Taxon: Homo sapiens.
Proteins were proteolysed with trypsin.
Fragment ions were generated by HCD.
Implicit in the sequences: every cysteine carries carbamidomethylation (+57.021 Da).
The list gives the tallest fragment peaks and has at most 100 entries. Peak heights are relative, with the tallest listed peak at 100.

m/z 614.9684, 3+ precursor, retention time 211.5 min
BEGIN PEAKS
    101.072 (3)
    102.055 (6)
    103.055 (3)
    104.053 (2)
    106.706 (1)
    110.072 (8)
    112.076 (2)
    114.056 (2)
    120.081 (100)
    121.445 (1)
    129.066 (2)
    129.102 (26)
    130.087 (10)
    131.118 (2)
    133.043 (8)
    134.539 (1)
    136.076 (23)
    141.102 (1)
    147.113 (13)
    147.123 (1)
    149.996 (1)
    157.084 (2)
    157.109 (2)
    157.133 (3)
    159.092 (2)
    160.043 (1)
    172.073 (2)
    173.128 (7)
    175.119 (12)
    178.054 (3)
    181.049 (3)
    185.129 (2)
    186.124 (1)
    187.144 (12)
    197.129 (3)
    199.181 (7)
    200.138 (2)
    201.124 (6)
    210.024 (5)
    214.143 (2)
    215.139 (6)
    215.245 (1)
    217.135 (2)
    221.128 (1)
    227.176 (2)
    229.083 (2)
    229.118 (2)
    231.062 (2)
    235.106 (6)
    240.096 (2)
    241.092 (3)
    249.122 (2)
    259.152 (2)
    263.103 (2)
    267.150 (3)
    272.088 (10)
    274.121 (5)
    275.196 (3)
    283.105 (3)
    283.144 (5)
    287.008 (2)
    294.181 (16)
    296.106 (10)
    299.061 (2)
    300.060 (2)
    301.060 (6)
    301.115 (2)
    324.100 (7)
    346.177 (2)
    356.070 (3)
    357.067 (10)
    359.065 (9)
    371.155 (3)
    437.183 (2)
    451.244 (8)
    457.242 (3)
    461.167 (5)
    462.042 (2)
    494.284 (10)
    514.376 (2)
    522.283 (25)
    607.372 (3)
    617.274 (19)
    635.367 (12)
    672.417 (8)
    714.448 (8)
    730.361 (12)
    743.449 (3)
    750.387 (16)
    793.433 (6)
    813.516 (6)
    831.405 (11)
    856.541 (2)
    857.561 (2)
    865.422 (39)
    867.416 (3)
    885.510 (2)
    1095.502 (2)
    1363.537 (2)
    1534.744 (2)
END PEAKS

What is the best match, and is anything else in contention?
#1 RFFALDDFTICYFK 0.99

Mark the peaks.
F immonium = 120.081, y1-H2O = 129.102, y1-NH3 = 130.087, C(cam) immonium = 133.043, Y immonium = 136.076, y1 = 147.113, internal-AL-CO = 157.133, internal-AL = 185.129, internal-TI-CO = 187.144, internal-TI-H2O = 197.129, internal-LD-CO = 201.124, internal-TI = 215.139, internal-FT-CO = 221.128, internal-LD = 229.118, internal-DD = 231.062, internal-DF-CO = 235.106, internal-FT = 249.122, internal-DF = 263.103, internal-IC = 274.121, y2 = 294.181, internal-CY-CO = 296.106, internal-CY = 324.100, internal-ICY = 437.183, b3 = 451.244, y3 = 457.242, a4 = 494.284, b4 = 522.283, a5 = 607.372, y4 = 617.274, b5 = 635.367, y5 = 730.361, b6 = 750.387, y6 = 831.405, b7 = 865.422

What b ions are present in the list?
b3, b4, b5, b6 and b7.

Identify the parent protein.
Pleckstrin homology domain-containing family A member 2 (PLEKHA2, Q9HB19), residues 218 to 231.

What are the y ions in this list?
y1, y2, y3, y4, y5 and y6.

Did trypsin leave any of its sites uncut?
Missed sites: 1, after R1.